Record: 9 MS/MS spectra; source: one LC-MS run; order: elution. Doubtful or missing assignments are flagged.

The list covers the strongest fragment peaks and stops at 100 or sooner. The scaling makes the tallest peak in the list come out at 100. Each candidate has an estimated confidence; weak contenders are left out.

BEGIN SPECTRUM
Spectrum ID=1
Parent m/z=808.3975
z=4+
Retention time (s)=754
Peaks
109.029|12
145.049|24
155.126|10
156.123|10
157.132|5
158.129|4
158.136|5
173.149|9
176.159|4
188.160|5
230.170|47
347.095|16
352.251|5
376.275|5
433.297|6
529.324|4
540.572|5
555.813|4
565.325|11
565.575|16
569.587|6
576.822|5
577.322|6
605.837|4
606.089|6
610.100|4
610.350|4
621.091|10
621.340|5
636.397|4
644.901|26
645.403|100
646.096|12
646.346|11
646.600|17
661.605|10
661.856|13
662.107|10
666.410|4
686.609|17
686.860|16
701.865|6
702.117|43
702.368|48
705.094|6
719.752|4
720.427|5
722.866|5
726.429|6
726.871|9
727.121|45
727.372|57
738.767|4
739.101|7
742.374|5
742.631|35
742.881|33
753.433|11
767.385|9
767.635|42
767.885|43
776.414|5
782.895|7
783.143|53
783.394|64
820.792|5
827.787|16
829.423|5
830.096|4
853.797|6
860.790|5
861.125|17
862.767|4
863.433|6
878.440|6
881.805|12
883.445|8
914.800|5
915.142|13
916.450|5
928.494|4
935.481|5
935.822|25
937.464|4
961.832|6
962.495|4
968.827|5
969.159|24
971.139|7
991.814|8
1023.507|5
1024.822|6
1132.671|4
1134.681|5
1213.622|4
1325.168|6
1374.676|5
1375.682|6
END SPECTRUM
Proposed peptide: unknown

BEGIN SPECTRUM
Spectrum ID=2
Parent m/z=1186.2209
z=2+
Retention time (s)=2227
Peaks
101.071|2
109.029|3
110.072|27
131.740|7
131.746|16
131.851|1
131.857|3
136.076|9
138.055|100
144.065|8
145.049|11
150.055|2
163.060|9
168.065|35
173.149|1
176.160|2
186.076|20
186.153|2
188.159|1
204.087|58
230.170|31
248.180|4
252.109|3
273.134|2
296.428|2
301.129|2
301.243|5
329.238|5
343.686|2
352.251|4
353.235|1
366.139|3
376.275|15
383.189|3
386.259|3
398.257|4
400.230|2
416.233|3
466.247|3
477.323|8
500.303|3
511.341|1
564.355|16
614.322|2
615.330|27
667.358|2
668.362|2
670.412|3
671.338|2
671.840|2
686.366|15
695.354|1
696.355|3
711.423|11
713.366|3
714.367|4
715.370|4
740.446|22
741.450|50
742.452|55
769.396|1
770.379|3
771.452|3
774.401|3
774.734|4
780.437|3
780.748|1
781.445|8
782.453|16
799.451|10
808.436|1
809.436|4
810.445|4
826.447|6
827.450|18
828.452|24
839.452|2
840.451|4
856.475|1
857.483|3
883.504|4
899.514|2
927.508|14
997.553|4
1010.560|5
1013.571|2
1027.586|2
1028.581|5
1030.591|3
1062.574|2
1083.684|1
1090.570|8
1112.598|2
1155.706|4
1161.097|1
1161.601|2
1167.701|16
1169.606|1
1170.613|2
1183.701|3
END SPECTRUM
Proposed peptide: none found

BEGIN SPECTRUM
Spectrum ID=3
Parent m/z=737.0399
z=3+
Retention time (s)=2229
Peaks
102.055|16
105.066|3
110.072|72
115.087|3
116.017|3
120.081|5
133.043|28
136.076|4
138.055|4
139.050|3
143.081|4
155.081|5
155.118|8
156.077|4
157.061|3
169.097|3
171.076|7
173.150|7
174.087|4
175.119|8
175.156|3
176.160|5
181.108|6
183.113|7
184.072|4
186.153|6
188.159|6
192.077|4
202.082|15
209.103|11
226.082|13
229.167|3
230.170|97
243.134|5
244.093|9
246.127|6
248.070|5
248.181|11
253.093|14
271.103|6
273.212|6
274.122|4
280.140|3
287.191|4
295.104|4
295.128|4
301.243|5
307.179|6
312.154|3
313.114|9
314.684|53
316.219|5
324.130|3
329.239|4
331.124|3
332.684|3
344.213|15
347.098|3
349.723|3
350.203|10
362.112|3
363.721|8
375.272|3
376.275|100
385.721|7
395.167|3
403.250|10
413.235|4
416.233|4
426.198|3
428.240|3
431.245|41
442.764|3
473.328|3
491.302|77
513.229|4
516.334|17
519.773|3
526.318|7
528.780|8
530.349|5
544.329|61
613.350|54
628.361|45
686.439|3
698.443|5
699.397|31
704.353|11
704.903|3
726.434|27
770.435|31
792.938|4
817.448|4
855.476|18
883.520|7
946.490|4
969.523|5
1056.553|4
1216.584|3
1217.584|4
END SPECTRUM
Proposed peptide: unidentified

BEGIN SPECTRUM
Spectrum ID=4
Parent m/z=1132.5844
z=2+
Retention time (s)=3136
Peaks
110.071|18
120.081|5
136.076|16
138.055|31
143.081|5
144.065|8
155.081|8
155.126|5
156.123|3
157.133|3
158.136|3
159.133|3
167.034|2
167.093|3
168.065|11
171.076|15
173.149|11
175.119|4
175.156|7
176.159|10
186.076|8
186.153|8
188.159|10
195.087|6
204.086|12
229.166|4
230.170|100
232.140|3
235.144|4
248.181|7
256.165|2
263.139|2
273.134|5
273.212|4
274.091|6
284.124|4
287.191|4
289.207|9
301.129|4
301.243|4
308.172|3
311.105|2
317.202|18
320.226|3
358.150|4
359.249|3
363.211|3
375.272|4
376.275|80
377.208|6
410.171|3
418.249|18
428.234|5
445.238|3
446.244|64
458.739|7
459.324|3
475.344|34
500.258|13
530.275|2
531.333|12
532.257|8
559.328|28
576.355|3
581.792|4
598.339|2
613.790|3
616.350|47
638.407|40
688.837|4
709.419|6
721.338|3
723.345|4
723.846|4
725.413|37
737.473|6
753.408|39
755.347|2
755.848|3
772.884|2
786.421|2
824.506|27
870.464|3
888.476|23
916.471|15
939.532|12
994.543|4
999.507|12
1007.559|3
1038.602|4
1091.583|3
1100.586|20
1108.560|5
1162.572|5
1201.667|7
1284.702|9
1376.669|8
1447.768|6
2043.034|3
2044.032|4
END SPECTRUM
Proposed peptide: (tmt)-SELGHYM(ox)YVDSVYVK(tmt), 99%
Assigned peaks:
376.275,y1
475.344,y2
638.407,y3
737.473,y4
824.506,y5
939.532,y6
1038.602,y7
1201.667,y8
317.202,b1
446.244,b2
559.328,b3
616.350,b4
753.408,b5
916.471,b6
532.257,b7(2+)
613.790,b8(2+)
359.249,y1-NH3
1284.702,y9-CH4SO
1447.768,y10-CH4SO
428.234,b2-H2O
598.339,b4-H2O
999.507,b7-CH4SO
1162.572,b8-CH4SO
1376.669,b10-CH4SO
755.347,b11-H2O(2+)
289.207,a1
418.249,a2
531.333,a3
725.413,a5
888.476,a6
1100.586,precursor-CH4SO(2+)
167.093,internal GH-CO
195.087,internal GH
235.144,internal YV-CO
263.139,internal YV
273.134,internal HY-CO
301.129,internal HY
308.172,internal LGH
311.105,internal YM(ox)
358.150,internal GHY
410.171,internal M(ox)YV
110.071,immonium H
136.076,immonium Y
230.170,intact tag
755.848,b11-H2O(2+) isotope

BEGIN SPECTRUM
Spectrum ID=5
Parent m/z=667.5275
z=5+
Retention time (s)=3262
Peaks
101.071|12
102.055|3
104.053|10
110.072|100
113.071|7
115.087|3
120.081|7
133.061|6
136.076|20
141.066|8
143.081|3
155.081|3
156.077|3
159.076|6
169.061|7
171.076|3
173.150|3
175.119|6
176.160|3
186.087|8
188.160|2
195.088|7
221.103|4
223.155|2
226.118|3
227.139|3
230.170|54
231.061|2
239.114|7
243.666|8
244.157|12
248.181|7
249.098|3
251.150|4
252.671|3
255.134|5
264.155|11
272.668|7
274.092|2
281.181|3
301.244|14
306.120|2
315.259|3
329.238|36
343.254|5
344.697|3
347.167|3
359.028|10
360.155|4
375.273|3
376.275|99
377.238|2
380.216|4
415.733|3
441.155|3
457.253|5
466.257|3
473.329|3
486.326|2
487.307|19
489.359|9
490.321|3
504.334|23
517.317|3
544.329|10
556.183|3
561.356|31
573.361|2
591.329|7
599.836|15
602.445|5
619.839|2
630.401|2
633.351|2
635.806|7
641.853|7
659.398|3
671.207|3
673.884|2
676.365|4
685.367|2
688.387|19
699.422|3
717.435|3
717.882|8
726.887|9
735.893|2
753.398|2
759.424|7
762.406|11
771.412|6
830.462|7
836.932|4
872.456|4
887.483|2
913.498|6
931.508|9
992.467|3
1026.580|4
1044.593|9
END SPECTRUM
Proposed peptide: none found

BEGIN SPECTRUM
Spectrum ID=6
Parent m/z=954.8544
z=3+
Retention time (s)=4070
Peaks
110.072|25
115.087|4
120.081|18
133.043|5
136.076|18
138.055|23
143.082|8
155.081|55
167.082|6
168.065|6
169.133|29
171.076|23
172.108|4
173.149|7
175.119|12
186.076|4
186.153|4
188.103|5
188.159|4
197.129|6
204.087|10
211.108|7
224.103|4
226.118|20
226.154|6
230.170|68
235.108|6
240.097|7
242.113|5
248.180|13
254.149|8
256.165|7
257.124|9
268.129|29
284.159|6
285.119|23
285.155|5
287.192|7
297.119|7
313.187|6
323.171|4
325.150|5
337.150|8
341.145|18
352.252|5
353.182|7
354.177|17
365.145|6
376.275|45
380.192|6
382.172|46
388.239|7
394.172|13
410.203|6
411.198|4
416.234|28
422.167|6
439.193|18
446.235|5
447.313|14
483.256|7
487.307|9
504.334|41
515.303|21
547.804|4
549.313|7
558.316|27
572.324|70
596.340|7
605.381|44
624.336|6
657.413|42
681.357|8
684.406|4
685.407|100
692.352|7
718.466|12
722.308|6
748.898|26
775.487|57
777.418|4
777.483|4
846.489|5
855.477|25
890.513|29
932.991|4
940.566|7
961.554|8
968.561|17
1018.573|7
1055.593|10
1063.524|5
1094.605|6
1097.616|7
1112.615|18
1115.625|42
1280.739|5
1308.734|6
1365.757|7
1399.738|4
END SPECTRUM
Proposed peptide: no confident match

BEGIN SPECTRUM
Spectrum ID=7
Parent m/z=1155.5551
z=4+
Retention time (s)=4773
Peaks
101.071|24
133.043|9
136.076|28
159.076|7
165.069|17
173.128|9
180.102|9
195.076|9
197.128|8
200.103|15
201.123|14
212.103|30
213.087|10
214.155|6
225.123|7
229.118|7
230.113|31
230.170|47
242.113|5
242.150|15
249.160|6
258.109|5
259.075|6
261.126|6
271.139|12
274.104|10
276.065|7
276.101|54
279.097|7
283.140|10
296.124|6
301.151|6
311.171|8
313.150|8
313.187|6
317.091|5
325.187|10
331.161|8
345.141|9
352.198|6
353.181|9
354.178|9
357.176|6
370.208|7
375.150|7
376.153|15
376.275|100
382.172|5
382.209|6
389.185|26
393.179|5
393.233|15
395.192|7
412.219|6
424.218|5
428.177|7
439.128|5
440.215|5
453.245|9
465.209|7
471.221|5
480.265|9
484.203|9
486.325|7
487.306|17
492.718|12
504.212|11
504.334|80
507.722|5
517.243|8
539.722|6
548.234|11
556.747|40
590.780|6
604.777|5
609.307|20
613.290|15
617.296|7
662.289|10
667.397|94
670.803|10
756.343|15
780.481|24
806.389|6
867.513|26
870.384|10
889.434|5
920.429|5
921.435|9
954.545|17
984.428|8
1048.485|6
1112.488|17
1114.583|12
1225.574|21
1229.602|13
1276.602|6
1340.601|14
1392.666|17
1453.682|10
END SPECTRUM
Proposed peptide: (tmt)-YSEM(ox)NNQIDIM(ox)QLQAAQTVTQTSADAIYDC(cam)SSLYQK(tmt), 99%
Assigned peaks:
376.275,y1
504.334,y2
667.397,y3
780.481,y4
867.513,y5
954.545,y6
1114.583,y7
1229.602,y8
1392.666,y9
393.233,b1
480.265,b2
609.307,b3
756.343,b4
870.384,b5
984.428,b6
1112.488,b7
1225.574,b8
1340.601,b9
1453.682,b10
486.325,y2-H2O
487.306,y2-NH3
806.389,b5-CH4SO
920.429,b6-CH4SO
1048.485,b7-CH4SO
1276.602,b9-CH4SO
159.076,internal SA
173.128,internal TV-CO
200.103,internal QA
201.123,internal TV
212.103,internal QT-H2O
214.155,internal QI-CO
229.118,internal ID
230.113,internal QT
242.150,internal QI
258.109,internal ADA
261.126,internal IM(ox)
271.139,internal QAA
274.104,internal SAD
276.065,internal DC(cam)
276.101,internal M(ox)Q
279.097,internal YD
283.140,internal AQT-H2O
301.151,internal AQT
313.150,internal TQT-H2O
313.187,internal LQA
331.161,internal TQT
345.141,internal SADA
357.176,internal QID
370.208,internal QLQ
375.150,internal TSAD
376.153,internal DIM(ox)
389.185,internal IM(ox)Q
439.128,internal YDC(cam)
471.221,internal NQID
504.212,internal DIM(ox)Q
517.243,internal M(ox)QLQ
101.071,immonium Q
133.043,immonium C(cam)
136.076,immonium Y
230.170,intact tag

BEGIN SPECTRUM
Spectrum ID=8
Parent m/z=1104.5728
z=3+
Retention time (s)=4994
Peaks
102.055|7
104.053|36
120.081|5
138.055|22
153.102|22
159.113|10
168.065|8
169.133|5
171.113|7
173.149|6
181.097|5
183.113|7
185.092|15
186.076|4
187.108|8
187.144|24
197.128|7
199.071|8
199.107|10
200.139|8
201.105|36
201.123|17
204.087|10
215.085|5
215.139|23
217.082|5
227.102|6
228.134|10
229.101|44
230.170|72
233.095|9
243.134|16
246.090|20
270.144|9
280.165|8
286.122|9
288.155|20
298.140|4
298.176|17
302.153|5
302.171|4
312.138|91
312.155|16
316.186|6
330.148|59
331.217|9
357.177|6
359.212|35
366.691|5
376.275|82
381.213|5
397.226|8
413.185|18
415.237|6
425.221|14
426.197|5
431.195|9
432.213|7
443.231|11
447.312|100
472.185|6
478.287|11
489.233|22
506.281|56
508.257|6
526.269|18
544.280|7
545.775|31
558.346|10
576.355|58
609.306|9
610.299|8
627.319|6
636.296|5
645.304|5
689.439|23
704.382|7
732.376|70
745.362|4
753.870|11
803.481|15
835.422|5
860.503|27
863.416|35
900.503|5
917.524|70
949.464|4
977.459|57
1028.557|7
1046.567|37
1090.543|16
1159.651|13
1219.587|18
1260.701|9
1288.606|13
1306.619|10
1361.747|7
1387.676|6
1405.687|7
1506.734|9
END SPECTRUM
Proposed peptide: unassigned

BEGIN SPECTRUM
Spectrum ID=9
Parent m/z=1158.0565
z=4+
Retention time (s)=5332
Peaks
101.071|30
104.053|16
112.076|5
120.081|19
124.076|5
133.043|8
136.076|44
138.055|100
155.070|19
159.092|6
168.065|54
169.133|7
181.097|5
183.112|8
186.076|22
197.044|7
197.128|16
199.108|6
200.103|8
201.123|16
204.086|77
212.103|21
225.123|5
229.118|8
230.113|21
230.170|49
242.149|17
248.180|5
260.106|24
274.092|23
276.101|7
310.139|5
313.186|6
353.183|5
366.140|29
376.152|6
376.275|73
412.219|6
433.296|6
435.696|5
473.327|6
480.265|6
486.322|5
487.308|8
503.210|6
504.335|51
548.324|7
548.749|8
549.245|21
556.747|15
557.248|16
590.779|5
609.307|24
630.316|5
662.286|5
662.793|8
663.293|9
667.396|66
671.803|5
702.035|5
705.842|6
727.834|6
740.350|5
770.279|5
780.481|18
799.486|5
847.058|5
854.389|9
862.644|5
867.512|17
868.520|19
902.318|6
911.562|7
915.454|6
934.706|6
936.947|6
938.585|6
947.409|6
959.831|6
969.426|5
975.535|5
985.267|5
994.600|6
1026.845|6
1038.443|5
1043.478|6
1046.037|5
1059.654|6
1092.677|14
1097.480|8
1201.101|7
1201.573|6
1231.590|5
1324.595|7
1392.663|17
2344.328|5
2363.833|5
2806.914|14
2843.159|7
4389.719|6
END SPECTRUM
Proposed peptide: no reliable match

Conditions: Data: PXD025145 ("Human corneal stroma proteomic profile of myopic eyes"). Source species: Homo sapiens. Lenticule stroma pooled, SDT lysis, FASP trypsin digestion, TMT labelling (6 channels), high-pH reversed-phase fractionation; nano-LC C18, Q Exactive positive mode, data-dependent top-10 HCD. Conditions of this sample: run type: fraction series; material: corneal stroma tissue (surgical lenticule); clinical group: myopia; tmt channels: low myopia (3 pools) and high myopia (3 pools); fraction: fraction 8. The proteins were cleaved with trypsin. Spectra from Q Exactive, fragmentation method HCD.